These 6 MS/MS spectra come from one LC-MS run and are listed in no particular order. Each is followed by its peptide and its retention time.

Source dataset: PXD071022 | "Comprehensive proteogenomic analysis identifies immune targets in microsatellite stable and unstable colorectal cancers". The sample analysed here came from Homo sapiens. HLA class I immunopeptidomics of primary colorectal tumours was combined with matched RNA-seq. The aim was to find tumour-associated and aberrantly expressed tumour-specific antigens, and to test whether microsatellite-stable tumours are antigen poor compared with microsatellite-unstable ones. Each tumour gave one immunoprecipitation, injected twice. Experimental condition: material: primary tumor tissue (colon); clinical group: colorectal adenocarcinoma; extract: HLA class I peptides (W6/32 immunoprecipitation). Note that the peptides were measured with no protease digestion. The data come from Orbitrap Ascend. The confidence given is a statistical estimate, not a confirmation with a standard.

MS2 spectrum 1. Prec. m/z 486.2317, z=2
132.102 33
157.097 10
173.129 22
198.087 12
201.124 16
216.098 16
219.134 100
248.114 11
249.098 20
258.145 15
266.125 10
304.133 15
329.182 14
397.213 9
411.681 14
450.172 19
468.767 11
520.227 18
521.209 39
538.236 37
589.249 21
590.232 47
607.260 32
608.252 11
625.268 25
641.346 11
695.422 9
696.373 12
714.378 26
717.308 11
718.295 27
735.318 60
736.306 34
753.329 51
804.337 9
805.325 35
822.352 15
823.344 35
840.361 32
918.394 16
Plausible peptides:
#1 QHSNASQSL	secure, 99%
Explained peaks: 219.134: y2+, 735.318: b7-H2O+, 753.329: b7+, 521.209: b5-NH3+, 538.236: b5+, 736.306: b7-NH3+, 132.102: y1+, 607.260: b6-H2O+, 840.361: b8+, 625.268: b6+, 249.098: b2-NH3+, 450.172: b4-NH3+, 520.227: b5-H2O+, 216.098: internal-SQ, 201.124: y2-H2O+, 304.133: b6-H2O++, 822.352: b8-H2O+, 329.182: y3-H2O+, 411.681: b8-H2O++, 198.087: internal-SQ-H2O, 248.114: b2-H2O+, 266.125: b2+
Recorded at 16.4 min

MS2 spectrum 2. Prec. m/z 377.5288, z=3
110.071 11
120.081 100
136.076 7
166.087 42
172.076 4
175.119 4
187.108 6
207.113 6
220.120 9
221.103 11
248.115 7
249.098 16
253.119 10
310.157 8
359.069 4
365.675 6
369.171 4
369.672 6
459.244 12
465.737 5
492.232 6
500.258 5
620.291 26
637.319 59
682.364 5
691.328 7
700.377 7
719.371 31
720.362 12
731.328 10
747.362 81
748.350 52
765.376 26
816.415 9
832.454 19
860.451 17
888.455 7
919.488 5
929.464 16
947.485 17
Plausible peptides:
#1 QHSRQQLSF	secure, 99%
Explained peaks: 120.081: imm(F), 747.362: b6-H2O+, 637.319: b5+, 748.350: b6-NH3+, 166.087: y1+, 620.291: b5-NH3+, 765.376: b6+, 947.485: b8-H2O+, 860.451: b7-H2O+, 249.098: b2-NH3+, 110.071: imm(H), 253.119: y2+, 310.157: b5-H2O++, 248.115: b2-H2O+, 492.232: b4-NH3+, 500.258: internal-SRQQ
Recorded at 40.3 min

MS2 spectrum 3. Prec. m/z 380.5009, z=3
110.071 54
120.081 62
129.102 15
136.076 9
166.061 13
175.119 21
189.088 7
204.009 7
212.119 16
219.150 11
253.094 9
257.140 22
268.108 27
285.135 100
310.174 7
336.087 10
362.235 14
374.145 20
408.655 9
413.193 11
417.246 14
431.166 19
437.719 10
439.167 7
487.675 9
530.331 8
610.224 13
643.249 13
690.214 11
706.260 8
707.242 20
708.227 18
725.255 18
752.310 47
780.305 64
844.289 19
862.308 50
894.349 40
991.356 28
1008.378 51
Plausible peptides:
#1 FHQDDHNNL	secure, 99%
Explained peaks: 285.135: b2+, 780.305: b6+, 120.081: imm(F), 110.071: imm(H), 752.310: a6+, 894.349: b7+, 991.356: b8-NH3+, 257.140: a2+, 643.249: b5+, 413.193: b3+, 253.094: internal-DH, 439.167: b7-NH3++
Recorded at 23.6 min

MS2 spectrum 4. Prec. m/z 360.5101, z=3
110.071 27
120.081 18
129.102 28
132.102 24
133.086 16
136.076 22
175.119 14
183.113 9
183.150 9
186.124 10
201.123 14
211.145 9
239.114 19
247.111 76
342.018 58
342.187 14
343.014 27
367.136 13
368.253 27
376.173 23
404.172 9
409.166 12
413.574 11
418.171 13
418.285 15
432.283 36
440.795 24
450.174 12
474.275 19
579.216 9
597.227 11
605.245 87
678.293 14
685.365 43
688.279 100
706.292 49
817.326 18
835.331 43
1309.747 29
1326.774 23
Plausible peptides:
#1 THHNDTELI	secure, 99%
Explained peaks: 688.279: b6-H2O+, 605.245: b5+, 706.292: b6+, 835.331: b7+, 110.071: imm(H), 132.102: y1+, 376.173: b3+, 239.114: b2+, 817.326: b7-H2O+, 678.293: a6+, 367.136: internal-HND, 418.171: b7++, 409.166: b7-H2O++
Recorded at 36.8 min

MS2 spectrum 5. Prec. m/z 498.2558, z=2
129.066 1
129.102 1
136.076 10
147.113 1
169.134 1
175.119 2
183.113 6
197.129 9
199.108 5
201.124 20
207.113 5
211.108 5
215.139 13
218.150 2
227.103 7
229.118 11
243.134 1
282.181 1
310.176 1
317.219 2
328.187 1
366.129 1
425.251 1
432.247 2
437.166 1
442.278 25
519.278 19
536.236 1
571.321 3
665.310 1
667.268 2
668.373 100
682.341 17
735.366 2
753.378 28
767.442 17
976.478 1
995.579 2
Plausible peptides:
#1 EIAYSDVAK	secure, 99%
Explained peaks: 753.378: y7+, 201.124: y2-NH3+, 519.278: y5+, 682.341: y6+, 215.139: a2+, 136.076: imm(Y), 218.150: y2+, 317.219: y3+, 432.247: y4+, 735.366: y7-H2O+, 665.310: y6-NH3+, 243.134: b2+, 129.102: y1-H2O+, 366.129: internal-YSD, 437.166: internal-AYSD, 147.113: y1+
Likely also present: EVVPEPVAR, charge 2, m/z 498.28; its peaks: 175.119: y1+, 229.118: b2+, 328.187: b3+, 442.278: y4+, 571.321: y5+, 668.373: y6+, 767.442: y7+
Recorded at 40.6 min

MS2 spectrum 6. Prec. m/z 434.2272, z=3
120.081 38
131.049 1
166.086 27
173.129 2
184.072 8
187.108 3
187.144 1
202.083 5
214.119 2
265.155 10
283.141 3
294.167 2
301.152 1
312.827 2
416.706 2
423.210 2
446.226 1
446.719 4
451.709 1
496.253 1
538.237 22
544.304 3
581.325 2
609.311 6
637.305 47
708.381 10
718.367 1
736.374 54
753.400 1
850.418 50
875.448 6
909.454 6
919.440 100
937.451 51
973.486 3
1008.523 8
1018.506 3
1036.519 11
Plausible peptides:
#1 RHEDVVNSVVF	secure, 99%
Explained peaks: 919.440: b8-H2O+, 736.374: b6+, 937.451: b8+, 850.418: b7+, 637.305: b5+, 120.081: imm(F), 166.086: y1+, 538.237: b4+, 1036.519: b9+, 708.381: a6+, 265.155: y2+, 184.072: internal-NS-H2O, 1008.523: a9+, 909.454: a8+, 609.311: a5+, 202.083: internal-NS, 187.108: internal-SV, 283.141: internal-VNS-H2O, 1018.506: b9-H2O+, 214.119: internal-VN, 416.706: b7-H2O++, 294.167: b2+, 423.210: b3+, 718.367: b6-H2O+, 301.152: internal-VNS
Recorded at 68.2 min